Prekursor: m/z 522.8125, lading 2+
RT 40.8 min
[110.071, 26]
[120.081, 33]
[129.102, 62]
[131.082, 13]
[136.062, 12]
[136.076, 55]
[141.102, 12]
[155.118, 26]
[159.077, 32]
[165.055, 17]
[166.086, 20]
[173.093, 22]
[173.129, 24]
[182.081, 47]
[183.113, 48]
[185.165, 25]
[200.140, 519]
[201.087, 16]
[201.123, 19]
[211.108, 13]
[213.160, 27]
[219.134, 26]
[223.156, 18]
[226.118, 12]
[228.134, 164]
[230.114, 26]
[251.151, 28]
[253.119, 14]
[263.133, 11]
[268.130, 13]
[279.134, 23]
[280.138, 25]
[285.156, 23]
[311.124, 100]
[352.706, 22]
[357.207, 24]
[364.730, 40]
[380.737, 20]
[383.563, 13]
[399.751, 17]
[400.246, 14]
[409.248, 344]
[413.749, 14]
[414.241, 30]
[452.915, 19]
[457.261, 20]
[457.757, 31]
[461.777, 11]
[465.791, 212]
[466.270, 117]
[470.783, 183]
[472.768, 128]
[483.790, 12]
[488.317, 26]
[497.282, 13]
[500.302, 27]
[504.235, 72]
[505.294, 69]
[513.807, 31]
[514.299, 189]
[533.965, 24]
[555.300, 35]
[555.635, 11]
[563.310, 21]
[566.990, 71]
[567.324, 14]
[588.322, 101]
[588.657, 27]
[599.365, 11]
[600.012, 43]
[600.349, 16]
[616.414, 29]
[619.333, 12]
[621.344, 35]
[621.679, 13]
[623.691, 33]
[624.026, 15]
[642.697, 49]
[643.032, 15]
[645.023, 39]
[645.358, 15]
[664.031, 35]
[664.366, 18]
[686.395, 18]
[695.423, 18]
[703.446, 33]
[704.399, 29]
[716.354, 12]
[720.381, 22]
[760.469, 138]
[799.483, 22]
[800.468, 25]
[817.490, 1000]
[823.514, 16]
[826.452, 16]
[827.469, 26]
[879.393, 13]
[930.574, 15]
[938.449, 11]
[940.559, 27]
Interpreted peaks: 219.13 = y2 +SI | 488.32 = y4 +RI | 616.41 = y5 +K | 703.45 = y6 +S | 760.47 = y7 +G | 380.74 = y7²⁺ | 817.49 = y8 +G | 409.25 = y8²⁺ | 930.57 = y9 +L | 465.79 = y9²⁺ | 228.13 = b2 +NL | 285.16 = b3 +G | 357.21 = b7²⁺ | 413.75 = b8²⁺ +I | 457.26 = b9²⁺ +S | 201.12 = y2-H2O | 799.48 = y8-H2O | 800.47 = y8-NH3 | 400.25 = y8-H2O²⁺ | 211.11 = b2-NH3 | 268.13 = b3-NH3 | 200.14 = a2 | 513.81 = p-H2O²⁺ | 514.30 = p-NH3²⁺
Proposed peptides:
  NLGGSKRISI, 99%
PTMs: none
Elemental formula: C44H81N15O14
Share of listed intensity explained: 55%
Backbone bonds with an ion: 9 of 9
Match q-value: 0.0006
Taxon: Homo sapiens
Observed mass: 1043.610 Da
Stretches of unproven order: none

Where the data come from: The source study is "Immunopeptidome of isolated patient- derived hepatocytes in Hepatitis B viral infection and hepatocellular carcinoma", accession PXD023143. Species sampled: Homo sapiens. Conditions of this sample: extract: HLA-I bound peptides (immunoprecipitation). Note that the peptides were measured with no protease digestion. Instrument: Orbitrap Fusion Lumos, HCD.